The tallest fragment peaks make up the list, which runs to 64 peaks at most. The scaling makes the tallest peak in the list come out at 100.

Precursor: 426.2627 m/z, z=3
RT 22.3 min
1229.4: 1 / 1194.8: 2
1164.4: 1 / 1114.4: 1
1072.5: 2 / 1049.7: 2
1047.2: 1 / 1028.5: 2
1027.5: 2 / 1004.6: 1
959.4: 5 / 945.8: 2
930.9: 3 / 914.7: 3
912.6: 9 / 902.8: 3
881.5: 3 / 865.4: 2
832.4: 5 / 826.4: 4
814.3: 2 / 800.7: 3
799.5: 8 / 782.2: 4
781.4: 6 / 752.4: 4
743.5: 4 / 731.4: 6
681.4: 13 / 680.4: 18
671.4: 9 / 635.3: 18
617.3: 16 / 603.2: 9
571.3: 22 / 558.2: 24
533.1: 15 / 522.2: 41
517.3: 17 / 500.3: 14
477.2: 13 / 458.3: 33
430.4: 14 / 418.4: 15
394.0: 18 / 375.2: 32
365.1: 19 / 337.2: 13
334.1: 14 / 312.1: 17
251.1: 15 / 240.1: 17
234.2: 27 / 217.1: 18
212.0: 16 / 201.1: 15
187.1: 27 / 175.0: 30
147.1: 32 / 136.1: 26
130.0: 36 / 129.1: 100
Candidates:
1) AGVHIKLPNLSK: almost certain, 99%
Mods: none | Calculated mass: 1275.7663 Da | Intensity explained: 37% | Backbone bonds with an ion: 9 of 11 | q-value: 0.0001 | Observed mass: 1275.766 Da | Order taken from the database: P8-L10
Fragment assignments:
1229.4: 1 n/a / 1194.8: 2 n/a
1164.4: 1 n/a / 1114.4: 1 n/a
1072.5: 2 n/a / 1049.7: 2 y(9)
1047.2: 1 n/a / 1028.5: 2 n/a
1027.5: 2 n/a / 1004.6: 1 n/a
959.4: 5 n/a / 945.8: 2 n/a
930.9: 3 n/a / 914.7: 3 n/a
912.6: 9 y(8) / 902.8: 3 n/a
881.5: 3 n/a / 865.4: 2 n/a
832.4: 5 n/a / 826.4: 4 n/a
814.3: 2 n/a / 800.7: 3 n/a
799.5: 8 y(7) / 782.2: 4 n/a
781.4: 6 y(7)-H2O / 752.4: 4 n/a
743.5: 4 n/a / 731.4: 6 n/a
681.4: 13 n/a / 680.4: 18 n/a
671.4: 9 y(6) / 635.3: 18 n/a
617.3: 16 n/a / 603.2: 9 y(11)²⁺
571.3: 22 n/a / 558.2: 24 y(5)
533.1: 15 n/a / 522.2: 41 b(10)²⁺
517.3: 17 n/a / 500.3: 14 n/a
477.2: 13 n/a / 458.3: 33 n/a
430.4: 14 n/a / 418.4: 15 n/a
394.0: 18 n/a / 375.2: 32 n/a
365.1: 19 b(4) / 337.2: 13 n/a
334.1: 14 n/a / 312.1: 17 n/a
251.1: 15 n/a / 240.1: 17 b(5)²⁺
234.2: 27 y(2) / 217.1: 18 y(2)-NH3
212.0: 16 n/a / 201.1: 15 n/a
187.1: 27 n/a / 175.0: 30 n/a
147.1: 32 y(1) / 136.1: 26 n/a
130.0: 36 n/a / 129.1: 100 b(2)

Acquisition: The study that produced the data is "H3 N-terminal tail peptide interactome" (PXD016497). The sample under study is from Xenopus laevis. Conditions of this sample: material: egg extract; extract: biotinylated H3.3 N-terminal tail peptide pull-down, streptavidin beads. Digest: trypsin. MS/MS on Orbitrap Fusion, fragmentation by HCD. The fragment scans are low resolution (about ±0.5 m/z).